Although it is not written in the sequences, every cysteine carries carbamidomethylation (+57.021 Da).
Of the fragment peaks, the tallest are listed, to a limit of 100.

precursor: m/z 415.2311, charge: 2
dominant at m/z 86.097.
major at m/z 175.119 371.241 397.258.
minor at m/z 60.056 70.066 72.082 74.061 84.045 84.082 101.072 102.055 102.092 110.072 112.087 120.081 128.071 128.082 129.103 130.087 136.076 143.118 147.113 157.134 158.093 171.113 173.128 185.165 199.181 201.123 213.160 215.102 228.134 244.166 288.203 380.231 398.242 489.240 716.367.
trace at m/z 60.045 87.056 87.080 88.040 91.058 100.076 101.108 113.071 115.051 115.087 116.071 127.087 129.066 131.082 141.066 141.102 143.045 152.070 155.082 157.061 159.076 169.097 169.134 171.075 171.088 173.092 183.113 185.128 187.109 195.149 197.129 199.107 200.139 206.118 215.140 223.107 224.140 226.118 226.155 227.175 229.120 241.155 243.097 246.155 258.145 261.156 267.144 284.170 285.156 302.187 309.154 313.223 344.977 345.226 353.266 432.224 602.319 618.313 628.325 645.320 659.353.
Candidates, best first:
* LGGLGGNNK (firm)
PTMs: none
Elemental formula: C34H60N12O12
Calculated monoisotopic mass: 828.4454 Da
Precursor error: +2.7 ppm
Share of listed intensity explained: 36%
Cleavages seen: 7 of 8
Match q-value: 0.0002
Precursor neutral mass: 828.448 Da
Stretches of unproven order: G6-N7
Fragment matches: 84.082 = immonium K-NH3, 86.097 = immonium L/I, 87.056 = immonium N, 101.108 = immonium K, 129.103 = y1-H2O, 130.087 = y1-NH3, 143.118 = a2, 147.113 = y1, 171.113 = b2, 200.139 = a3, 228.134 = b3, 261.156 = y2, 285.156 = int(GGLG), 380.231 = b5-H2O, 398.242 = b5, 432.224 = y4, 489.240 = y5, 602.319 = y6, 659.353 = y7, 716.367 = y8

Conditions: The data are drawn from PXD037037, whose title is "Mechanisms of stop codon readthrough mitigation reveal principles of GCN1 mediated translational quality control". The study's record names Caenorhabditis elegans and Homo sapiens. Enzyme: trypsin. Instrument used: Q Exactive HF. Fragmentation used: HCD.